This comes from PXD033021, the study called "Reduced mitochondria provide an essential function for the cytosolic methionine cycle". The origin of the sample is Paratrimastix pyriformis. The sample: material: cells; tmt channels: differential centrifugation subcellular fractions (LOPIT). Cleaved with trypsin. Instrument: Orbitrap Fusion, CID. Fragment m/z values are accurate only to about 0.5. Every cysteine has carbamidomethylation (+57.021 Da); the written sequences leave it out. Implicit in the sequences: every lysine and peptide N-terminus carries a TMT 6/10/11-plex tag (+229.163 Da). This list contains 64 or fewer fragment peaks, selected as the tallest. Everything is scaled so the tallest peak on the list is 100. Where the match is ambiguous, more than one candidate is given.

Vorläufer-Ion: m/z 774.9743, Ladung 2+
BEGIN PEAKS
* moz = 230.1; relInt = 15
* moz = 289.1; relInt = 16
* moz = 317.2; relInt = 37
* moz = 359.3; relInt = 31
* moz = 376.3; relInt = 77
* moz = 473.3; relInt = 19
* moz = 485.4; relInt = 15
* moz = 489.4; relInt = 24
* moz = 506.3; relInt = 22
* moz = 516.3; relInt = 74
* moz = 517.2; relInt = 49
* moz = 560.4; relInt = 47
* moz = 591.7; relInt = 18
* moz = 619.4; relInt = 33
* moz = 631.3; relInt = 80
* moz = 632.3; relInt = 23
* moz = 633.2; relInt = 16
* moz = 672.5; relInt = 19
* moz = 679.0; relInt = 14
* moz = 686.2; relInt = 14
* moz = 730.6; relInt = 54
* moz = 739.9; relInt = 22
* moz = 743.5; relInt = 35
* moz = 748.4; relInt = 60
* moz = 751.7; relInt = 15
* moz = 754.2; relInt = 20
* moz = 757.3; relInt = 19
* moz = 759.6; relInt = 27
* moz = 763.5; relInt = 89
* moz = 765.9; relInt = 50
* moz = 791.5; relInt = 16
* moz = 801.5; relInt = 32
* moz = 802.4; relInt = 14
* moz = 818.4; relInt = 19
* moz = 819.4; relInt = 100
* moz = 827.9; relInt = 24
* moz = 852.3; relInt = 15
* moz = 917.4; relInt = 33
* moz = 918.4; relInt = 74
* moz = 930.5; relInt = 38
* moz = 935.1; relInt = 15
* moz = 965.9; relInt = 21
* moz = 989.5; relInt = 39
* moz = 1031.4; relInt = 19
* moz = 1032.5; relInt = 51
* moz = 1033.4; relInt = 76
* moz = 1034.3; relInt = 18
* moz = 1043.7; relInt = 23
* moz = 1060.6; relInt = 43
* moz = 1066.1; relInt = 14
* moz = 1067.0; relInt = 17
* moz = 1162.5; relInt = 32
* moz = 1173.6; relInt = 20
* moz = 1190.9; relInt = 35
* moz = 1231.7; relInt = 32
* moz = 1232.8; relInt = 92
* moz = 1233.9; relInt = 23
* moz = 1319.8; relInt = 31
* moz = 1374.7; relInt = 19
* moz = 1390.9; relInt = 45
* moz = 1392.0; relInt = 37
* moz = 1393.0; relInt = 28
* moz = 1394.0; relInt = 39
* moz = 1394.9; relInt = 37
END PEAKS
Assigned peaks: 376.3 (y1 +K); 489.4 (y2 +L); 560.4 (y3 +A); 631.3 (y4 +A); 730.6 (y5 +V); 801.5 (y6 +A); 930.5 (y7 +E); 1043.7 (y8 +L); 1190.9 (y9 +F); 359.3 (b1 +E); 506.3 (b2 +F); 619.4 (b3 +L); 748.4 (b4 +E); 819.4 (b5 +A); 918.4 (b6 +V); 989.5 (b7 +A); 1060.6 (b8 +A); 1173.6 (b9 +L); 791.5 (a5); 765.9 (precursor-H2O²⁺); 632.3 (y4 M+1); 802.4 (y6 M+1)
Best match: EFLEAVAALK
Certainty: 0.99
PTMs: only the fixed ones
Chemical formula: C67[13C]8H123N13[15N]2O19
Calculated monoisotopic mass: 1547.9329 Da
Mass error: +0.8 ppm
Matched intensity: 42%
Backbone bonds with an ion: 9 of 9
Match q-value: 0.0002
Protein's organism: Paratrimastix pyriformis
Precursor neutral mass: 1547.934 Da
Residues the ladder does not order: none